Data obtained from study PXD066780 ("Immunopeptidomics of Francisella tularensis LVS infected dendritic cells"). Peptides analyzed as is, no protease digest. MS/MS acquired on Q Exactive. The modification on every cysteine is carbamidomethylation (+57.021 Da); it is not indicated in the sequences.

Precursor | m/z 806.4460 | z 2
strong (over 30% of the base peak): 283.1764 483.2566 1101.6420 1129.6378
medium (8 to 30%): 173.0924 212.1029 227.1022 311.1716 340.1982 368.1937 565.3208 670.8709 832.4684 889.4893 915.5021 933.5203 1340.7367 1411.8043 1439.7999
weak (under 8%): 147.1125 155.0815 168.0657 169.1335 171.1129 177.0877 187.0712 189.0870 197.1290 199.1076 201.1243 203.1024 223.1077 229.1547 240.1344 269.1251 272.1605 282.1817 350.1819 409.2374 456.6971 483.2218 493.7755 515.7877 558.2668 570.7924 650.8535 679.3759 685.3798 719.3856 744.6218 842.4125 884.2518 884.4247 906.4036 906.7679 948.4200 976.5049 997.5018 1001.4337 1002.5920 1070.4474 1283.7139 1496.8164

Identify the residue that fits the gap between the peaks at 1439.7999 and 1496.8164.
Gap of 57.0165 observed, consistent with residue mass 57.0215 for glycine (G).

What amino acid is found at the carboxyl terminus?
Proline (P).

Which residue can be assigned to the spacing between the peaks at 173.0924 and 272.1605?
With a residue mass of 99.0684, valine (V) matches the gap of 99.0681.

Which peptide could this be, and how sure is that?
- KERASFITPVPGGVGP - 99%

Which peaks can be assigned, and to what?
173.09 = y2, 272.16 = y3, 483.26 = y6, 679.38 = y8, 719.39 = b6, 832.47 = b7, 933.52 = b8, 515.79 = b9 2+, 1129.64 = b10, 565.32 = b10 2+, 1283.71 = b12, 1340.74 = b13, 670.87 = b13 2+, 1439.80 = b14, 1496.82 = b15, 155.08 = y2-H2O, 311.17 = y4-H2O, 240.13 = b2-H2O, 915.50 = b8-H2O, 1101.64 = a10, 1411.80 = a14, 169.13 = internal PV-CO, 171.11 = internal TP-CO, 197.13 = internal PV, 199.11 = internal TP, 212.10 = internal PGG, 368.19 = internal PGGVG

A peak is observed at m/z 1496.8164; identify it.
Peak m/z 1496.8164 -> b15: the first 15 residues (KERASFITPVPGGVG), charge 1+.